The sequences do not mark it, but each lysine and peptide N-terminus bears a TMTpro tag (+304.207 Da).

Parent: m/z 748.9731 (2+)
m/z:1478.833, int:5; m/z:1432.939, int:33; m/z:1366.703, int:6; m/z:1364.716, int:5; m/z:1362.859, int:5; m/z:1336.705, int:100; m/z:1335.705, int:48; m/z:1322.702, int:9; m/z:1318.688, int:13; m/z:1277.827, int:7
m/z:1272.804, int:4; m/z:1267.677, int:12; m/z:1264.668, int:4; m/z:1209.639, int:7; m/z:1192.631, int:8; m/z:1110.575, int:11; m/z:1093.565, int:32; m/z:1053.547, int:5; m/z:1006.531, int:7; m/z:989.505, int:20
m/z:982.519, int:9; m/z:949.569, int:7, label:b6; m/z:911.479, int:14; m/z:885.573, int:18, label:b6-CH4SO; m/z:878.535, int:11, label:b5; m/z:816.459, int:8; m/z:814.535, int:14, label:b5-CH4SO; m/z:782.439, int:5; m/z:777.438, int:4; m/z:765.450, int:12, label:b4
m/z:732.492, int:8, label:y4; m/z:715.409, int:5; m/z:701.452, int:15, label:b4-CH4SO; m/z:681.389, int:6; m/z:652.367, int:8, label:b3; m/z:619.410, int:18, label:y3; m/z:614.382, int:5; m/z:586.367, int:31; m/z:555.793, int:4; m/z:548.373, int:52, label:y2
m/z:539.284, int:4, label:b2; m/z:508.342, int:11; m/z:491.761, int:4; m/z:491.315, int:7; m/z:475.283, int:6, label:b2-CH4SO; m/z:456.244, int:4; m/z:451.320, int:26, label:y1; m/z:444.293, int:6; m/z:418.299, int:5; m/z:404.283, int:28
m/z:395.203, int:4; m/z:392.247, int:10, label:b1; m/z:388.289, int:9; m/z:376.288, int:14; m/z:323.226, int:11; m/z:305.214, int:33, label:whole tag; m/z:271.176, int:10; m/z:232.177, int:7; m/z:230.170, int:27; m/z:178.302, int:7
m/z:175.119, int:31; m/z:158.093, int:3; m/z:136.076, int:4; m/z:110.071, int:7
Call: SM[Oxidation]LLLAPK
ID confidence: 99%
Mods: oxidation on M2; Formula: C56[13C]14H123N11[15N]4O17S; Monoisotopic mass: 1495.9293 Da; Share of listed intensity explained: 28%; Cleavages seen: 7 of 7; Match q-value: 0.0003; Source protein: N-terminal kinase-like protein (Scyl1, Q9EQC5); Position in protein: 411-418; Observed mass: 1495.932 Da

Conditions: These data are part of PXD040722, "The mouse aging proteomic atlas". The sample under study is from Mus musculus. Conditions of this sample: strain: C57BL/6J; genotype: wild type; mixed in run: ages 6, 15, 24 and 30 months. Digested with trypsin. The instrument in this experiment was Orbitrap Fusion Lumos.